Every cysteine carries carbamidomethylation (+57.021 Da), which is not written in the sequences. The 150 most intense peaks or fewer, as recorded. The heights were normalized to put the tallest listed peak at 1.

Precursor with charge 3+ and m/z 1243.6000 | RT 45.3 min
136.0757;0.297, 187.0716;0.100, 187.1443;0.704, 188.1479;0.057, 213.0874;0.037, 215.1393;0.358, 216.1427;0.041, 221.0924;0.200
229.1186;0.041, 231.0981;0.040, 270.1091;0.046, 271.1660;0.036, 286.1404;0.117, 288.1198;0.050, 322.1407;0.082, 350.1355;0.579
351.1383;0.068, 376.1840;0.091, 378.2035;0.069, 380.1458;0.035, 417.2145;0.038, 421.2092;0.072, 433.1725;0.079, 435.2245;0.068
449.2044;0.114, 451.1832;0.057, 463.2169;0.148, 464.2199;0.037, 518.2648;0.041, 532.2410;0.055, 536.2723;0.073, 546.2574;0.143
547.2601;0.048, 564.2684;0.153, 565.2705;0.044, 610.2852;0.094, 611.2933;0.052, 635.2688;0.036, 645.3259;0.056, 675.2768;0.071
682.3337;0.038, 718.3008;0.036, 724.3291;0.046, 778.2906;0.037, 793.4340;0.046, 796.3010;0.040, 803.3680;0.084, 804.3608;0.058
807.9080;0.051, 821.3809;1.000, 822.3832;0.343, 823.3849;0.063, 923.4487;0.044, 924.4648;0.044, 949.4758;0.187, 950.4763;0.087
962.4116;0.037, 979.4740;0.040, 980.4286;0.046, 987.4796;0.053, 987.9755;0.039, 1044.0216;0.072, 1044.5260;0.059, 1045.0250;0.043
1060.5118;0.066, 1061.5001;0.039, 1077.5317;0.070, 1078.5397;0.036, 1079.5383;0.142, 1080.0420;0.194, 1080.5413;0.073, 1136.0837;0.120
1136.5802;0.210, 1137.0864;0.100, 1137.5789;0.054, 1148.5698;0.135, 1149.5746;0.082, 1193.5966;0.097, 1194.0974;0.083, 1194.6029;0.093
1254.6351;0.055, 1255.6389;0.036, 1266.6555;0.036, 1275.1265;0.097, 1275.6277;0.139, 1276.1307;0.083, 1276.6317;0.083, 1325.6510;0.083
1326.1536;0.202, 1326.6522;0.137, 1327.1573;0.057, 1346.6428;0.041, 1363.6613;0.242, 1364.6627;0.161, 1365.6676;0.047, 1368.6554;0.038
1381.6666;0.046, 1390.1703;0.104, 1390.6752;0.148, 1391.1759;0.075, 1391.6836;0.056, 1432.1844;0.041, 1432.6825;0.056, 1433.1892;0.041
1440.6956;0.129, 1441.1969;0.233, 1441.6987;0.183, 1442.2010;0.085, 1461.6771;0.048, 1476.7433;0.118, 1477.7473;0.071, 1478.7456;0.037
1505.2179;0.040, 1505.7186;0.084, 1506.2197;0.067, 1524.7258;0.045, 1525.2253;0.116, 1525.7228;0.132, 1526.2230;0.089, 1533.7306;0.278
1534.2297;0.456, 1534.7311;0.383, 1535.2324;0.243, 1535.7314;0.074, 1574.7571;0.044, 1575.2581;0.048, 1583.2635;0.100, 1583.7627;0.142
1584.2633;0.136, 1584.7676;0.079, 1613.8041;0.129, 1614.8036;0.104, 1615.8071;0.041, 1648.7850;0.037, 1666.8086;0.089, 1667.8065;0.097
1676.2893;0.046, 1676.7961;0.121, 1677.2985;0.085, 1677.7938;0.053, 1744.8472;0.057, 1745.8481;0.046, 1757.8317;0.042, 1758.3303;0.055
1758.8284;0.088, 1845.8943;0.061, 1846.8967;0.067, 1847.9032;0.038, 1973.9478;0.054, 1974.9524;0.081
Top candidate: TIYGEVGETETYDIAIQTMHLSQAQKPNFSGGDK
Probability: 99%
Modified residues: none
Theoretical neutral mass: 3727.7676 Da
Bonds covered: 28 of 33
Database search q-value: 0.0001
Observed mass: 3727.778 Da
Matched peaks: 821.3809: y8, 187.1443: a2, 350.1355: internal-YGE, 1534.2297: y28++ isotope, 1534.7311: y28++ 2nd isotope, 215.1393: b2, 822.3832: y8 isotope, 136.0757: Imm-Y, 1533.7306: y28++, 1535.2324: y28++ 3rd isotope, 1363.6613: y13, 1441.1969: y26++ isotope, 1136.5802: y21++ isotope, 1326.1536: y24++ isotope, 221.0924: internal-YG, 1080.0420: y20++ isotope, 949.4758: y9, 1441.6987: y26++ 2nd isotope, 1364.6627: y13 isotope, 564.2684: b5, 463.2169: y5, 1390.6752: y25++ isotope, 546.2574: b5-H2O, 1583.7627: y29++ isotope, 1079.5383: y20++, 1275.6277: y23++ isotope, 1326.6522: y24++ 2nd isotope, 1584.2633: y29++ 2nd isotope, 1148.5698: y11, 1525.7228: y28-NH3++ isotope, 1613.8041: y15, 1440.6956: y26++, 1676.7961: y31++ isotope, 1136.0837: y21++, 1476.7433: y14, 286.1404: internal-GEV, 1525.2253: y28-NH3++, 449.2044: internal-YGEV, 1390.1703: y25++, 1614.8036: y15 isotope, 1137.0864: y21++ 2nd isotope, 187.0716: internal-GE, 1583.2635: y29++, 1193.5966: y22++, 1275.1265: y23++, 610.2852: y6, 1194.6029: y22++ 2nd isotope, 376.1840: y4, 1526.2230: y28-NH3++ 2nd isotope, 1758.8284: y32++ 2nd isotope, 950.4763: y9 isotope, 1677.2985: y31++ 2nd isotope, 1442.2010: y26++ 3rd isotope, 1505.7186: y27++ isotope, 803.3680: y8-H2O, 1276.6317: y23++ 3rd isotope, 1276.1307: y23++ 2nd isotope, 1325.6510: y24++, 1194.0974: y22++ isotope, 1149.5746: y11 isotope, 1974.9524: y18 isotope, 1584.7676: y29++ 3rd isotope, 1391.1759: y25++ 2nd isotope, 536.2723: a5, 1080.5413: y20++ 2nd isotope, 1044.0216: y19++, 1477.7473: y14 isotope, 1077.5317: y10, 378.2035: b3, 351.1383: internal-YGE isotope, 435.2245: b4, 1846.8967: y17 isotope, 1506.2197: y27++ 2nd isotope, 1060.5118: y10-NH3, 823.3849: y8 2nd isotope, 1845.8943: y17, 1044.5260: y19++ isotope, 804.3608: y8-NH3, 1327.1573: y24++ 3rd isotope, 188.1479: a2 isotope, 1744.8472: y16, 645.3259: b6-H2O, 1432.6825: y26-NH3++ isotope, 1391.6836: y25++ 3rd isotope, 1758.3303: y32++ isotope, 1973.9478: y18, 1137.5789: y21++ 3rd isotope, 1677.7938: y31++ 3rd isotope, 987.4796: y18++, 611.2933: y6 isotope, 288.1198: internal-GET, 547.2601: b5-H2O isotope, 1575.2581: y29-NH3++ isotope, 1365.6676: y13 2nd isotope, 1676.2893: y31++, 1745.8481: y16 isotope, 724.3291: y7, 270.1091: internal-GET-H2O, 1524.7258: y28-H2O++, 565.2705: b5 isotope, 923.4487: y17++, 1574.7571: y29-NH3++, 1045.0250: y19++ 2nd isotope, 1757.8317: y32++, 1346.6428: y13-NH3, 1432.1844: y26-NH3++, 1433.1892: y26-NH3++ 2nd isotope, 229.1186: internal-EV, 1615.8071: y15 2nd isotope, 216.1427: b2 isotope, 231.0981: internal-ET, 1505.2179: y27++, 987.9755: y18++ isotope, 417.2145: b4-H2O, 1847.9032: y17 2nd isotope, 682.3337: y13++, 1478.7456: y14 2nd isotope, 464.2199: y5 isotope, 213.0874: internal-ET-H2O, 1078.5397: y10 isotope, 380.1458: internal-TYD

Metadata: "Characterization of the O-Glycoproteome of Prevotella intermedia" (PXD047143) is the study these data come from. The biological source of the sample is Prevotella intermedia ATCC 25611 = DSM 20706. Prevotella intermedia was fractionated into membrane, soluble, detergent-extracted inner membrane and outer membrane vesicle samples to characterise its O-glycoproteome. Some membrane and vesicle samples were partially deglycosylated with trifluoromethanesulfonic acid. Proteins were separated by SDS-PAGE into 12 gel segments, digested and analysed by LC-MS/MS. The sample: strain: ATCC 25611. Protein digestion was performed with trypsin. What were the spectra measured on? Orbitrap Fusion Lumos.